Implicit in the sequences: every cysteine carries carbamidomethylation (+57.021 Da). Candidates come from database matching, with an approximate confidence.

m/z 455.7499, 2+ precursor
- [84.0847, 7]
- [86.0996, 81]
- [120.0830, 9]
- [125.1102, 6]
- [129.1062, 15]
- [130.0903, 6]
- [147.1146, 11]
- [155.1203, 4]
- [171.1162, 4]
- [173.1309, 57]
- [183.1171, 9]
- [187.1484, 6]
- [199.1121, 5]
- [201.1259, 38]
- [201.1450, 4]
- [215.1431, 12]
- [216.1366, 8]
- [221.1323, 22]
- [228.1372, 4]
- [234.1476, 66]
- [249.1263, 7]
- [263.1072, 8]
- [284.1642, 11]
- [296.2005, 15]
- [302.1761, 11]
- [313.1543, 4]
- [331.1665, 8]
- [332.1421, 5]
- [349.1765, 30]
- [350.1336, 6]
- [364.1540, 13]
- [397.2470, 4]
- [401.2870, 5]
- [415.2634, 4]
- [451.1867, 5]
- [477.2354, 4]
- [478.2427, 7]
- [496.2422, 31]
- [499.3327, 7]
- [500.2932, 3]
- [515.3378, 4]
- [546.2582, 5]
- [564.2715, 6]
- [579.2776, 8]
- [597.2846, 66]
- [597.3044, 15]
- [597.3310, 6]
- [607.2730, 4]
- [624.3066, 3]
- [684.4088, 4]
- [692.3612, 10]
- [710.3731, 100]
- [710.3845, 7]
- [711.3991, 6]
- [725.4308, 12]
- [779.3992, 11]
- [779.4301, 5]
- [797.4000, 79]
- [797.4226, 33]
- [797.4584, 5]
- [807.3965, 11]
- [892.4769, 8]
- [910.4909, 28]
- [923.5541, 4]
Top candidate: LSLTFDSK (prob. 0.99)
Chemical formula: C41H67N9O14
Calculated monoisotopic mass: 909.4807 Da
Precursor mass error: +4.9 ppm
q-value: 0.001
Protein match: Ig-like domain-containing protein (MS3_00010303, A0A095C0B6)
Residues: 1559-1566
Species: Schistosoma haematobium
Order not fixed by the main ion series: none
Explained peaks:
y6	710.3731
imm L/I	86.0996
y7	797.4000
y5	597.2846
y2	234.1476
a2	173.1309
b2	201.1259
y4	496.2422
y3	349.1765
internal TF-CO	221.1323
b3-H2O	296.2005
internal TFD	364.1540
internal LT	215.1431
y1	147.1146
internal SLT-H2O	284.1642
y7-H2O	779.3992
internal SLT	302.1761
y6-H2O	692.3612
b2-H2O	183.1171
imm F	120.0830
y5-H2O	579.2776
internal FD	263.1072
y2-H2O	216.1366
y3-H2O	331.1665
internal TF	249.1263
y4-H2O	478.2427
y1-NH3	130.0903
internal LT-CO	187.1484
internal TFDS	451.1867
y3-NH3	332.1421
b4-H2O	397.2470
b4	415.2634

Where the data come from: The biological material was derived from Schistosoma haematobium. Adult/egg ES from 72 h serum-free Basch culture, tegument by freeze/thaw/vortex, SEA by urea/SDS lysis; OFFGEL fractionation (24 fractions) or in-solution trypsin digest; C18 nanoLC, TripleTOF 5600 DDA (IDA, top 20). Experimental condition: run type: fraction series; strain: Egyptian strain; extract: OFFGEL fraction, trypsin digest; fraction: 10. Peptides were produced with trypsin as the protease. Acquisition was done on TripleTOF 5600.